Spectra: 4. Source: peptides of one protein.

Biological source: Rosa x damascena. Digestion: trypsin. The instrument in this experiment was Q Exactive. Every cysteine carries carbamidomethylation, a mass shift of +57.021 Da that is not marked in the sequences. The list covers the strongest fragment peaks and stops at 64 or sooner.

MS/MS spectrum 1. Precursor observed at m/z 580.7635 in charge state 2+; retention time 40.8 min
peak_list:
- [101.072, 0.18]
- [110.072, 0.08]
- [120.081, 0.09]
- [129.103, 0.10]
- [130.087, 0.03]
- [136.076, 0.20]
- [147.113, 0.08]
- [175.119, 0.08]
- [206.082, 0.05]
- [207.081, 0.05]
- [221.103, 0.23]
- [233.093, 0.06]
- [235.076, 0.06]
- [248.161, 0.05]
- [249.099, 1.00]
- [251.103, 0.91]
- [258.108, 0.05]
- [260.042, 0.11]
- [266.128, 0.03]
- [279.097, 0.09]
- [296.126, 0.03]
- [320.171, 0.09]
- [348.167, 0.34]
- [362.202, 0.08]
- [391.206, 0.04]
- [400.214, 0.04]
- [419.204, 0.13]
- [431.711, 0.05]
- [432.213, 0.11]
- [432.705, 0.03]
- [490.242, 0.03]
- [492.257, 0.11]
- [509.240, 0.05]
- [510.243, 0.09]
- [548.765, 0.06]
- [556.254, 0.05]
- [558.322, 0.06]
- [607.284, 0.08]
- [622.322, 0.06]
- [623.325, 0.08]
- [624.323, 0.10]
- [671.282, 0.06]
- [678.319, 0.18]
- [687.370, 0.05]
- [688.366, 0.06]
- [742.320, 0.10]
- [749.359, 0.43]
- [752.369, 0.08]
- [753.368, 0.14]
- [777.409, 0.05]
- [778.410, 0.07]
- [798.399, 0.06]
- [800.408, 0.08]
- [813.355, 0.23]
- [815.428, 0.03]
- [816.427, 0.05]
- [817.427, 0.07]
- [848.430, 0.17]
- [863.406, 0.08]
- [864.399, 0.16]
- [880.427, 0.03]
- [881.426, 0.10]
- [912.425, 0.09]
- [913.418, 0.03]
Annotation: [(175.119, "y1 +R"), (556.254, "y4 +YAM[+15.9949]"), (671.282, "y5 +D"), (742.320, "y6 +A"), (813.355, "y7 +A"), (912.425, "y8 +V"), (249.099, "b2 +[-17.0265]-QH"), (348.167, "b3 +V"), (419.204, "b4 +A"), (490.242, "b5 +A"), (492.257, "y4-CH4SO"), (607.284, "y5-CH4SO"), (678.319, "y6-CH4SO"), (749.359, "y7-CH4SO"), (848.430, "y8-CH4SO"), (221.103, "a2"), (320.171, "a3"), (391.206, "a4"), (548.765, "p-CH4SO^2"), (258.108, "int AAD"), (101.072, "Imm-Q"), (110.072, "Imm-H"), (136.076, "Imm-Y")]
Assignment: [-17.0265]-QHVAADYAM[+15.9949]R (99%)

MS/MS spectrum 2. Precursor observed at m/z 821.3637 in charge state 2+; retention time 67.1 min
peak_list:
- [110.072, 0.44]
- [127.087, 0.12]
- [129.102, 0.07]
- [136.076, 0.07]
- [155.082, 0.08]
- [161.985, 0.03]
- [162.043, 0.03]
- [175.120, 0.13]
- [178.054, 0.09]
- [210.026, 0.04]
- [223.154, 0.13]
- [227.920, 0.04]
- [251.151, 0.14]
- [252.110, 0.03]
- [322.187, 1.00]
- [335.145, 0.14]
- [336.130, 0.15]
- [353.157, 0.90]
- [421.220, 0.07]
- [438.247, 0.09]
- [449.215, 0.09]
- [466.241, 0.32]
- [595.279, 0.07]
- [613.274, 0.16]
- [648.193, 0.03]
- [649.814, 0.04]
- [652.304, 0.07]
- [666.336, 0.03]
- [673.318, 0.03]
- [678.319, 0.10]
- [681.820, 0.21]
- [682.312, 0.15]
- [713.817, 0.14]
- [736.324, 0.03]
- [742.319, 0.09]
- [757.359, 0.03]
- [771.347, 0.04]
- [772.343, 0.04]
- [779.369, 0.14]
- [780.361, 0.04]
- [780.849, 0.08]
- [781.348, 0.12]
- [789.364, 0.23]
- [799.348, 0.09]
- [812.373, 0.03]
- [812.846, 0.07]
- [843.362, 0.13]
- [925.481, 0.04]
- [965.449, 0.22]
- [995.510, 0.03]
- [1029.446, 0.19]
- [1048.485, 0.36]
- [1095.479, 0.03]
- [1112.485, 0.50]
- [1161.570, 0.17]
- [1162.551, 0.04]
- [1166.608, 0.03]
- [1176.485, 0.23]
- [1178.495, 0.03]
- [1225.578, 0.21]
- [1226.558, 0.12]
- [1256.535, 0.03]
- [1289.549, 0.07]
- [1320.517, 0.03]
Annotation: [(175.120, "y1 +R"), (322.187, "y2 +F"), (595.279, "y5 +GTD"), (742.319, "y6 +M[+15.9949]"), (843.362, "y7 +T"), (1029.446, "y8 +W"), (1176.485, "y9 +M[+15.9949]"), (1289.549, "y10 +I"), (713.817, "y11^2 +H"), (353.157, "b3 +TNH"), (466.241, "b4 +I"), (613.274, "b5 +M[+15.9949]"), (799.348, "b6 +W"), (1320.517, "b11"), (678.319, "y6-CH4SO"), (779.369, "y7-CH4SO"), (965.449, "y8-CH4SO"), (1112.485, "y9-CH4SO"), (681.820, "y11-CH4SO^2"), (335.145, "b3-H2O"), (336.130, "b3-NH3"), (449.215, "b4-NH3"), (781.348, "b6-H2O"), (1256.535, "b11-CH4SO"), (438.247, "a4"), (789.364, "p-CH4SO^2"), (812.846, "p-NH3^2"), (223.154, "int HI-CO"), (251.151, "int HI"), (252.110, "int NH"), (110.072, "Imm-H")]
Assignment: TNHIM[+15.9949]WTM[+15.9949]GTDFR (99%)

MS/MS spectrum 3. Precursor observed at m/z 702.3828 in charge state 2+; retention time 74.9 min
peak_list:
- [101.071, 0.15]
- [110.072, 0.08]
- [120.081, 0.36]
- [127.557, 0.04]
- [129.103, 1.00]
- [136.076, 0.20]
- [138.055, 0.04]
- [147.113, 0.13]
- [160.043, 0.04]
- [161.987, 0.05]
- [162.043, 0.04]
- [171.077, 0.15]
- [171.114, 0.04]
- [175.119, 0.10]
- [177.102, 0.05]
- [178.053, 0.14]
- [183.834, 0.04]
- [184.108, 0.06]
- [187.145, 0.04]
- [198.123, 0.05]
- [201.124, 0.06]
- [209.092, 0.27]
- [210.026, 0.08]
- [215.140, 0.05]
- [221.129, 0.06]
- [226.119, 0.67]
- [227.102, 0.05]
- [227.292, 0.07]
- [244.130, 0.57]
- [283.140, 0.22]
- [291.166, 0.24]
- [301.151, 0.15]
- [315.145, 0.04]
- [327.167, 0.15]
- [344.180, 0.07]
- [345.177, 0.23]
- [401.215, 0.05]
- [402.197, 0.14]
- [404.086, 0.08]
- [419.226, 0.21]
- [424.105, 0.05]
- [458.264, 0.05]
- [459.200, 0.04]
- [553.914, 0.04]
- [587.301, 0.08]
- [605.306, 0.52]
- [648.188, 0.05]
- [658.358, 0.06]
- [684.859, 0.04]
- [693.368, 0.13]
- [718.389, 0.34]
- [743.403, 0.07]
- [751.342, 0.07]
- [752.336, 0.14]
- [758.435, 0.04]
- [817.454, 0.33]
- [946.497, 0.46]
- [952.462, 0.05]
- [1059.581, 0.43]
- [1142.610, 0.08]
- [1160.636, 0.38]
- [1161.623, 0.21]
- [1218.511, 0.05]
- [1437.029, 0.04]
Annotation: [(147.113, "y1 +K"), (291.166, "y3 +GS"), (419.226, "y4 +Q"), (605.306, "y5 +W"), (718.389, "y6 +I"), (817.454, "y7 +V"), (946.497, "y8 +E"), (1059.581, "y9 +L"), (1160.636, "y10 +T"), (244.130, "b2 +DK"), (345.177, "b3 +T"), (458.264, "b4 +L"), (587.301, "b5 +E"), (129.103, "y1-H2O"), (401.215, "y4-H2O"), (402.197, "y4-NH3"), (1142.610, "y10-H2O"), (226.119, "b2-H2O"), (227.102, "b2-NH3"), (327.167, "b3-H2O"), (693.368, "p-H2O^2"), (187.145, "int TL-CO"), (215.140, "int TL"), (315.145, "int WQ"), (344.180, "int TLE"), (459.200, "int WQGS"), (101.071, "Imm-Q")]
Assignment: DKTLEVIWQGSK (99%)

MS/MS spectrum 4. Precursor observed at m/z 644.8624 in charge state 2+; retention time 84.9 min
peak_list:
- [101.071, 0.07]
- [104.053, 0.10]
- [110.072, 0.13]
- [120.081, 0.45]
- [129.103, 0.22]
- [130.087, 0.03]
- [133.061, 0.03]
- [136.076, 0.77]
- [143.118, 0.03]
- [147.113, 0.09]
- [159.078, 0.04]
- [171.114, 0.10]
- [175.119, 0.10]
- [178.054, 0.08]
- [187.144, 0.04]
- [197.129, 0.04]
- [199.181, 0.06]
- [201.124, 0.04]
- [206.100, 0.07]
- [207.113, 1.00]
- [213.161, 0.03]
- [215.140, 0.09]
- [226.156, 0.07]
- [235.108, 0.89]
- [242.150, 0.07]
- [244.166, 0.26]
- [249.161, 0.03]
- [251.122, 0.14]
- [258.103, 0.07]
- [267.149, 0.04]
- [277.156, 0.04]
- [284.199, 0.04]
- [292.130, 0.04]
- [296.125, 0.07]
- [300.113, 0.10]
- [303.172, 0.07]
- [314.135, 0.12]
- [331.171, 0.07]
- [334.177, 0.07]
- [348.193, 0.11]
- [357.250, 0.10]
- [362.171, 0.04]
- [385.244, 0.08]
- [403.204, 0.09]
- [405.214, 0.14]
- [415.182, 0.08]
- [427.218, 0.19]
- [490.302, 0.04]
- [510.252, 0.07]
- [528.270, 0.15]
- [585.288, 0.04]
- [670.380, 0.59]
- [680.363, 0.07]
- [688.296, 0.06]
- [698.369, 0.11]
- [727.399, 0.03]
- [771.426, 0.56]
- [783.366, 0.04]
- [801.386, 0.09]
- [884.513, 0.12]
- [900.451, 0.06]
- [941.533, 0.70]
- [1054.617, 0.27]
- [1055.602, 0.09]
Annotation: [(147.113, "y1 +K"), (244.166, "y2 +P"), (357.250, "y3 +L"), (670.380, "y6 +PSE"), (771.426, "y7 +T"), (884.513, "y8 +I"), (941.533, "y9 +G"), (1054.617, "y10 +L"), (235.108, "b2 +AY"), (348.193, "b3 +L"), (405.214, "b4 +G"), (129.103, "y1-H2O"), (130.087, "y1-NH3"), (226.156, "y2-H2O"), (207.113, "a2"), (143.118, "int LG-CO"), (171.114, "int LG"), (187.144, "int IT-CO"), (197.129, "int IT-H2O"), (215.140, "int IT"), (249.161, "int YL-CO"), (277.156, "int YL"), (284.199, "int LGI"), (296.125, "int PSE-H2O"), (314.135, "int PSE"), (334.177, "int YLG"), (385.244, "int LGIT"), (415.182, "int TPSE"), (427.218, "int PSEL"), (136.076, "Imm-Y")]
Assignment: AYLGITPSELPK (99%)

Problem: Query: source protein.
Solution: Alpha-mannosidase (RchiOBHm_Chr2g0176491, A0A2P6S6R7, Rosa chinensis).

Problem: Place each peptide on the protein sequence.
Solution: DKTLEVIWQGSK (208-219), TNHIMWTMGTDFR (284-296), QHVAADYAMR (421-430), AYLGITPSELPK (545-556).

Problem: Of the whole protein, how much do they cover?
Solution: Sequence coverage is 5% (47 of 1021 residues).